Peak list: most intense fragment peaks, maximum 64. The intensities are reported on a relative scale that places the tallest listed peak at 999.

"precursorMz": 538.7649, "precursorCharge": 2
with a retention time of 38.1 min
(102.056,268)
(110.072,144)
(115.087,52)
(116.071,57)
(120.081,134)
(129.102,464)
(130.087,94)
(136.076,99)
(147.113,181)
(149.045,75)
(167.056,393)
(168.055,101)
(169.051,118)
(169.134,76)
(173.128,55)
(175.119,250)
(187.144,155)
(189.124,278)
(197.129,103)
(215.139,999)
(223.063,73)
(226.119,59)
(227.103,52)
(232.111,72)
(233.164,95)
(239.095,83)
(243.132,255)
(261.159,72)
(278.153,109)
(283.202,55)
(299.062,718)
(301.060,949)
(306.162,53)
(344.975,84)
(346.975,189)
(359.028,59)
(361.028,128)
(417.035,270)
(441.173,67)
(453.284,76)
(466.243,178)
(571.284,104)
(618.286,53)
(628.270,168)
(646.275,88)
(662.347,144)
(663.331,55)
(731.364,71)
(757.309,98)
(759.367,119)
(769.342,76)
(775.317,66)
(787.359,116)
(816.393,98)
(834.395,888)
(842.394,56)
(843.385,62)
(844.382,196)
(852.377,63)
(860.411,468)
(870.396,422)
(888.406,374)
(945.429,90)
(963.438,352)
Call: LEGDRESTLG
Match confidence: almost certain, 99%
Modified residues: none | Precursor mass error: +0.6 ppm | Share of listed intensity explained: 42% | Cleavages seen: 6 of 9 | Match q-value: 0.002 | Source protein: Ribulose bisphosphate carboxylase large chain (rbcL, O03042) | Location: 335-344 | Species: Arabidopsis thaliana | Precursor neutral mass: 1075.515 Da | Order not fixed by the main ion series: G3-D4, E6-S7, L9-G10
Identified fragments:
(102.056,268) (imm. E)
(110.072,144) (?)
(115.087,52) (?)
(116.071,57) (?)
(120.081,134) (?)
(129.102,464) (?)
(130.087,94) (?)
(136.076,99) (?)
(147.113,181) (?)
(149.045,75) (?)
(167.056,393) (?)
(168.055,101) (?)
(169.051,118) (?)
(169.134,76) (?)
(173.128,55) (?)
(175.119,250) (?)
(187.144,155) (?)
(189.124,278) (y2)
(197.129,103) (?)
(215.139,999) (a2)
(223.063,73) (?)
(226.119,59) (?)
(227.103,52) (?)
(232.111,72) (?)
(233.164,95) (?)
(239.095,83) (?)
(243.132,255) (b2)
(261.159,72) (?)
(278.153,109) (?)
(283.202,55) (?)
(299.062,718) (?)
(301.060,949) (?)
(306.162,53) (?)
(344.975,84) (?)
(346.975,189) (?)
(359.028,59) (?)
(361.028,128) (?)
(417.035,270) (?)
(441.173,67) (?)
(453.284,76) (?)
(466.243,178) (?)
(571.284,104) (b5)
(618.286,53) (?)
(628.270,168) (?)
(646.275,88) (?)
(662.347,144) (y6)
(663.331,55) (?)
(731.364,71) (?)
(757.309,98) (?)
(759.367,119) (y7-H2O)
(769.342,76) (b7-H2O)
(775.317,66) (?)
(787.359,116) (b7)
(816.393,98) (y8-H2O)
(834.395,888) (y8)
(842.394,56) (?)
(843.385,62) (?)
(844.382,196) (?)
(852.377,63) (?)
(860.411,468) (a8)
(870.396,422) (b8-H2O)
(888.406,374) (b8)
(945.429,90) (y9-H2O)
(963.438,352) (y9)

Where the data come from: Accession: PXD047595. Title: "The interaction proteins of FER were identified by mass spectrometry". The sample originates from Arabidopsis thaliana. Recorded for this sample: genotype: FER-GFP transgenic; treatment: FER-GFP pull-down. Protein cleavage by trypsin. Instrument = Q Exactive Plus; fragmentation = HCD.